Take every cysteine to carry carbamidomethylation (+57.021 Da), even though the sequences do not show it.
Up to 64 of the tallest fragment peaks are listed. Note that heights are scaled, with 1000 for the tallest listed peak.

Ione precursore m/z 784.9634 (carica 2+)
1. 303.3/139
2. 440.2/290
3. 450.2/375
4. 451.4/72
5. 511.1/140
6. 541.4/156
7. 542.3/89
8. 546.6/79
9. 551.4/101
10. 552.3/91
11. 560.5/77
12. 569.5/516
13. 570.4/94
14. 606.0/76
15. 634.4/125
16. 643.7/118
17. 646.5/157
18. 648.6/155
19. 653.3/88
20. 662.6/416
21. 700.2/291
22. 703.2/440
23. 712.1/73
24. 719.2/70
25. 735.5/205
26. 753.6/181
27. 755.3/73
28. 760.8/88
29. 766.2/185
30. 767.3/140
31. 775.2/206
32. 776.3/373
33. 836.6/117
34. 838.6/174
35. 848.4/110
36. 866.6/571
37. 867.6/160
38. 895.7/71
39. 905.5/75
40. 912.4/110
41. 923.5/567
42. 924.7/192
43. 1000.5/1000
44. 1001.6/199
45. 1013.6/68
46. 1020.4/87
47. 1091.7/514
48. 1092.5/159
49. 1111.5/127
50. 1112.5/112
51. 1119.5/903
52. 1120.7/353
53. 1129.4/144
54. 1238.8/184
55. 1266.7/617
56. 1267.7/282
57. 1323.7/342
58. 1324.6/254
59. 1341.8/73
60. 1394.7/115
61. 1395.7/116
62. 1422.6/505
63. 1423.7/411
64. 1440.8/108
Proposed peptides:
1) VALREPSLGPVFGVK (prob. 99%)
Precursor error: +2.3 ppm
Matched intensity: 75%
Cleavages seen: 11 of 14
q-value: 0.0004
Specificity: one end was not made by the enzyme
Fragment annotation: 303.3 [y3], 440.2 [b4], 450.2 [y4], 451.4 [y4+i], 541.4 [a5], 551.4 [b5-18], 560.5 [b11^2], 569.5 [b5], 570.4 [b5+i], 646.5 [y6], 662.6 [b13^2], 700.2 [y13^2], 703.2 [y7], 712.1 [b14^2], 735.5 [y14^2 or b7-18], 753.6 [b7], 776.3 [precursor-18^2], 848.4 [b8-18], 866.6 [b8], 867.6 [b8+i], 905.5 [b9-18], 923.5 [b9], 1000.5 [y10], 1001.6 [y10+i], 1020.4 [b10], 1111.5 [y11-18], 1112.5 [y11-18+i], 1119.5 [b11], 1120.7 [b11+i], 1129.4 [y11], 1266.7 [b12], 1267.7 [b12+i], 1323.7 [b13], 1324.6 [b13+i], 1394.7 [a14], 1422.6 [b14], 1423.7 [b14+i]

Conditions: Organisms in this study: Acetobacterium wieringae and Anaerotignum neopropionicum DSM 3847. Sample details: strain: Acetobacterium wieringae strain JM + Anaerotignum neopropionicum DSM 3847; material: cell pellet; treatment: carbon monoxide with 20 mM acetate; medium: basal medium with 1 mM formate, 0.1 g/L yeast extract, 20 mM acetate, CO/N2/CO2 (50:30:20) headspace; time: day 4; extract: SDS lysate, in-gel trypsin digest; fraction: gel slice 1. Proteolysis was carried out with trypsin. Precursors were fragmented using CID; instrument: LTQ Orbitrap. Expect fragment mass errors of up to 0.5 m/z.